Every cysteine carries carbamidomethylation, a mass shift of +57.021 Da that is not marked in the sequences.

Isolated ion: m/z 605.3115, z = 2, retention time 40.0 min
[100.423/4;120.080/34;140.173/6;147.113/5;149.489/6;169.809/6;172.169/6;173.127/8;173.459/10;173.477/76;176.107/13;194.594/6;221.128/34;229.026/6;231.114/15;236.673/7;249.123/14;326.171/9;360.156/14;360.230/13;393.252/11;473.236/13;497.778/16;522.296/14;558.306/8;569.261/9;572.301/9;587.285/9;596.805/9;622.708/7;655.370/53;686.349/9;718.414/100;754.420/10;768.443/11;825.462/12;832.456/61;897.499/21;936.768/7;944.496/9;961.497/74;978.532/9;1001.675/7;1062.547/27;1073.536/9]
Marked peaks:
147.11	y1
393.25	y3
522.30	y4
718.41	y6
832.46	y7
961.50	y8
1062.55	y9
249.12	b2
231.11	b2-H2O
360.16	b3-H2O
221.13	a2
596.81	parent-NH3^2
326.17	PVE internal
120.08	imm(F)
Assignment: FTENPVEFVK
Estimated confidence: near certain, 99%
Monoisotopic mass: 1208.6077 Da
Bond coverage: 7 of 9
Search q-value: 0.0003
Protein: Calnexin Cnx1 (cnx1, B6K0X6)
Location: 458-467
Precursor neutral mass: 1208.608 Da
Residues whose order the peaks leave open: P5-V6, F8-V9

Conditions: The material is from Schizosaccharomyces japonicus. The study asks which proteins stably or transiently associate with the nuclear poly(A)-binding protein Pab2 in fission yeast Schizosaccharomyces japonicus, as part of work on Pab2's role in centromeric heterochromatin. Biotinylated proteins from a strain expressing Pab2-TurboID were compared with those from the untagged parental strain. Experimental condition: material: vegetative cells; genotype: Pab2-TurboID fusion; treatment: bait: Pab2-TurboID proximity labeling; extract: streptavidin enrichment of biotinylated proteins. The protease used was trypsin. Setup: Orbitrap Fusion, HCD.